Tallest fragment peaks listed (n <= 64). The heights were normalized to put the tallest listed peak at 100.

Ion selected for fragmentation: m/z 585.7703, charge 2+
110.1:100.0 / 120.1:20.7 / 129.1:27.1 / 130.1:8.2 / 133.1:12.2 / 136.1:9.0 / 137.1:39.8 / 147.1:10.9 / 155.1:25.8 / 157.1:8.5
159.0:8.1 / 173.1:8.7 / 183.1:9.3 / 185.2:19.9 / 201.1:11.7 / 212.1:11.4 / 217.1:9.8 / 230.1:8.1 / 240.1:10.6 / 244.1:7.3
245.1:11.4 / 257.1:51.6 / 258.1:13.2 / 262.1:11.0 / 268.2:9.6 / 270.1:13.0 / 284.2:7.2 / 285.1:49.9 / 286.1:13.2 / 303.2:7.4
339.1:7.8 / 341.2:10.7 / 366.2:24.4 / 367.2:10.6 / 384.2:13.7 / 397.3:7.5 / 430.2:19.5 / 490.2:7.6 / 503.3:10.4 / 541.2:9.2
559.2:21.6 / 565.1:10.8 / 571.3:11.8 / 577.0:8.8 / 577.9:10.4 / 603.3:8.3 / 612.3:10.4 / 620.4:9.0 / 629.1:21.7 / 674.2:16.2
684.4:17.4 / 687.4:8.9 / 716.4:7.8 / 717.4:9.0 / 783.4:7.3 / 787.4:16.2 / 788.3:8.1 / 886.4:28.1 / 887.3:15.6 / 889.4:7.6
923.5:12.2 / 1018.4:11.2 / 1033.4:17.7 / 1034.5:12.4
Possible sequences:
1. HFVLDEC[Carbamidomethyl]DK[Label:13C(6)15N(2)] 0.99
Molecular formula: C44[13C]6H75N11[15N]2O17S
Precursor error: -0.5 ppm
Share of listed intensity explained: 43%
Cleavages seen: 8 of 8
Source protein: ATP-dependent RNA helicase DDX39A (DDX39A, O00148)
Location: 191-199
Species: Homo sapiens
Measured neutral mass: 1169.526 Da
Explained peaks:
155.1 y1
270.1 y2
430.2 y3
559.2 y4
674.2 y5
787.4 y6
886.4 y7
1033.4 y8
285.1 b2
384.2 b3
612.3 b5
137.1 y1-18
541.2 y4-18
366.2 b3-18
257.1 a2
577.0 precursor-18(2+)
120.1 F immonium
788.3 y6 isotope
887.3 y7 isotope
1034.5 y8 isotope

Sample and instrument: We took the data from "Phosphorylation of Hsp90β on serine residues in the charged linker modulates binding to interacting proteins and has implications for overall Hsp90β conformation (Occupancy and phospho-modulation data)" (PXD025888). The specimen is from Homo sapiens. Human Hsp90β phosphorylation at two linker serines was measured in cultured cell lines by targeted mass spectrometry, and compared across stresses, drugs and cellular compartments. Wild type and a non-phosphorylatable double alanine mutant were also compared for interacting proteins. The spectra were recorded on Orbitrap Fusion. Expect fragment mass errors of up to 0.5 m/z.